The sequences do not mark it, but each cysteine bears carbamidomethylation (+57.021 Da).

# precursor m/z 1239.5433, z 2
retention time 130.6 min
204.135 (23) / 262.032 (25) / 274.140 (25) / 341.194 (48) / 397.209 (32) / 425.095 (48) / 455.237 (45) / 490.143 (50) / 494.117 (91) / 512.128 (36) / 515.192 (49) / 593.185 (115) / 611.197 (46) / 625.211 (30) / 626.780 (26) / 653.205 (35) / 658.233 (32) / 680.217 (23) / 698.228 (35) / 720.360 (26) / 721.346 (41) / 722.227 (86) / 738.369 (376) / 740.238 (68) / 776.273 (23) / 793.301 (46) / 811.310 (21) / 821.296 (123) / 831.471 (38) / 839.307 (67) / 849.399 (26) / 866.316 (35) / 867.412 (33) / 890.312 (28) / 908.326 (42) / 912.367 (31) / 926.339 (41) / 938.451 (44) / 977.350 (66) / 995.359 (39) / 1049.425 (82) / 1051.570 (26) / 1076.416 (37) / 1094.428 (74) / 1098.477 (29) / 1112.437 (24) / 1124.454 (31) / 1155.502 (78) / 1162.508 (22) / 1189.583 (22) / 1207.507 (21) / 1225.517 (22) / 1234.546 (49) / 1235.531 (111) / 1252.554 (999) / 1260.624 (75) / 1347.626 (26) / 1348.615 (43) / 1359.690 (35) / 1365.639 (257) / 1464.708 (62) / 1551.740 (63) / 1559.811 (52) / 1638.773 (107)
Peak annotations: 204.135 y2 +GK; 341.194 y3 +H; 455.237 y4 +N; 738.369 y6 +PW; 867.412 y7 +E; 938.451 y8 +A; 1098.477 y9 +C; 1155.502 y10 +G; 1252.554 y11 +P; 626.780 y11++; 1365.639 y12 +L; 1464.708 y13 +V; 1551.740 y14 +S; 1638.773 y15 +S; 721.346 y6-NH3; 849.399 y7-H2O; 1234.546 y11-H2O; 1235.531 y11-NH3; 1347.626 y12-H2O; 1348.615 y12-NH3; 274.140 internal SVS; 515.192 internal PGCAE
Peptide: LCGCYSVSSVLPGCAEPWNHGK
Conf.: 90%
Alternative assignments: none close
Mods: only the fixed ones
Calculated monoisotopic mass: 2477.0926 Da
Mass error: -8.3 ppm
Backbone bonds with an ion: 13 of 21
From protein: Immunoglobulin heavy constant alpha 1 (IGHA1, P01876)
Location: 179-200
Stretches of unproven order: L1-V7, P17-W18, G21-K22

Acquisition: The specimen is from Homo sapiens. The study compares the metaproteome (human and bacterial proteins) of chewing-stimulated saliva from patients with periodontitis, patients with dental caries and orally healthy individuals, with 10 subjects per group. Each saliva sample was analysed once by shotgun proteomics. Fragmentation type: HCD.